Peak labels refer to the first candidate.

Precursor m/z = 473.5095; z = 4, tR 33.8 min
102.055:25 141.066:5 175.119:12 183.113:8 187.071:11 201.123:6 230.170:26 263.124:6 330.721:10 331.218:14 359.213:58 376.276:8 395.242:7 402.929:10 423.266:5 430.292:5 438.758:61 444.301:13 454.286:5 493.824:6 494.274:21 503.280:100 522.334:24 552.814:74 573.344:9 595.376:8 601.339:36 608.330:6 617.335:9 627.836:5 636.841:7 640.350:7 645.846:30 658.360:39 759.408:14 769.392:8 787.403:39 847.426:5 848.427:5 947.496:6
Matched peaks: 175.12 y1, 330.72 y3++, 395.24 y4++, 438.76 y5++, 503.28 y6++, 552.81 y7++, 617.34 y8++, 645.85 y9++, 359.21 b1, 601.34 b3, 658.36 b4, 787.40 b5, 494.27 y6-H2O++, 608.33 y8-H2O++, 636.84 y9-H2O++, 454.29 b2-H2O, 640.35 b4-H2O, 769.39 b5-H2O, 331.22 a1, 444.30 a2, 573.34 a3, 759.41 a5, 187.07 internal EG, 102.06 immonium E, 230.17 intact tag
Plausible peptides:
1. (tmt)-ELEGEVESEQK(tmt)R | 0.99
Modified residues: a TMT 6/10/11-plex tag on the N-terminus and a TMT 6/10/11-plex tag on K11
Formula: C74[13C]8H137N19[15N]2O29
Calculated mass: 1890.0100 Da
Source protein: Myosin-2 (Myh2, G3UW82)
Residues: 1828-1839
Organism: Mus musculus
Measured neutral mass: 1890.009 Da
Stretches of unproven order: L2-E3, Q10-K11

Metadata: Sample organism: Mus musculus. Conditions of this sample: strain: C57BL/6J; material: quadriceps muscle; extract: TiO2 phosphopeptide enrichment (acetyl-lysine flow-through); sex: male; mixed groups: young, aged, aged + Corylin, pooled reference. The enzyme used for digestion was trypsin. The instrument in this experiment was Orbitrap Fusion Lumos.